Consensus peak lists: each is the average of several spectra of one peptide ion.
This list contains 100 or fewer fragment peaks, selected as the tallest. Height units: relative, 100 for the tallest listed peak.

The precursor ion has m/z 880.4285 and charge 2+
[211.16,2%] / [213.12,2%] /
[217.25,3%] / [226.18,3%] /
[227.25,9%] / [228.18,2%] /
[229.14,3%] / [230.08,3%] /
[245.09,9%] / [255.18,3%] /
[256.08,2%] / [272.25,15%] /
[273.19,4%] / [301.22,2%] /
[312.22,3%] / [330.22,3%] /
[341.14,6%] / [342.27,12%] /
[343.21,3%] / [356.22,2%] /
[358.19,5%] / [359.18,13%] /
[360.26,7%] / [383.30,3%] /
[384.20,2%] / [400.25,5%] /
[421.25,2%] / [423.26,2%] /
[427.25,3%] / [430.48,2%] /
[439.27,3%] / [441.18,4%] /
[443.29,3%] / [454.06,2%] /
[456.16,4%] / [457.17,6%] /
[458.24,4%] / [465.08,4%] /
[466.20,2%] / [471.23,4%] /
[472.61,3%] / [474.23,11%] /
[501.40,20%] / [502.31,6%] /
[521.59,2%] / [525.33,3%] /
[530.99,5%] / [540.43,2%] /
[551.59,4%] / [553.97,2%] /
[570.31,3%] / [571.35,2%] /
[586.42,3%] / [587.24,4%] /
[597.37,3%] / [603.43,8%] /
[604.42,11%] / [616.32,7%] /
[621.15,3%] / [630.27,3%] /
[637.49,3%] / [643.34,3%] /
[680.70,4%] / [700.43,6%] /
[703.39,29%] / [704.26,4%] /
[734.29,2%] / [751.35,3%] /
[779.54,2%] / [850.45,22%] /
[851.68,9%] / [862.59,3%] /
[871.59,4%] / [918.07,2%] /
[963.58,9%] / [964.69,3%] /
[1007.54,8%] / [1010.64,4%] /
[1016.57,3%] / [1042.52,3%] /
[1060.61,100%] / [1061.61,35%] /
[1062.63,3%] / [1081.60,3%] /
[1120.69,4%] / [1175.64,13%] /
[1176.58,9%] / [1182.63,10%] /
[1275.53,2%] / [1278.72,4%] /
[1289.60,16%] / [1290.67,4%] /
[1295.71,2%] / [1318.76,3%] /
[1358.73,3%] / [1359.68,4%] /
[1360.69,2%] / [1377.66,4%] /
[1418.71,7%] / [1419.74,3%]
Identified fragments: y9 at 1060.61; y9 isotope at 1061.61; y6 at 703.39; y7 at 850.45; y4 at 501.40; y11 at 1289.60; y2 at 272.25; y10 at 1175.64; b3 at 342.27; b2 at 227.25; y8 at 963.58; y10 isotope at 1176.58; y12 at 1418.71; y5 at 616.32; b6 at 700.43; y4 isotope at 502.31; y3 at 400.25; y6 isotope at 704.26; b4 at 471.23; y11 isotope at 1290.67; y12 isotope at 1419.74; y8 isotope at 964.69; y2-NH3 at 255.18; y3-NH3 at 383.30; y9-H2O at 1042.52; a4 at 443.29; b12 at 1360.69
Proposed peptide: LIDENDPLFSDTQPR
Conf.: 99%
Not ruled out: -
Modifications: none | Chemical formula: C76H118N20O28 | Theoretical neutral mass: 1758.8424 Da | Share of listed intensity explained: 56% | Bonds covered: 12 of 14 | Organism: Escherichia coli | Stretches of unproven order: P14-R15

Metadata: Sample species: Escherichia coli. Fragmented by HCD. Fragments were measured at unit resolution, so match them within 0.5 m/z.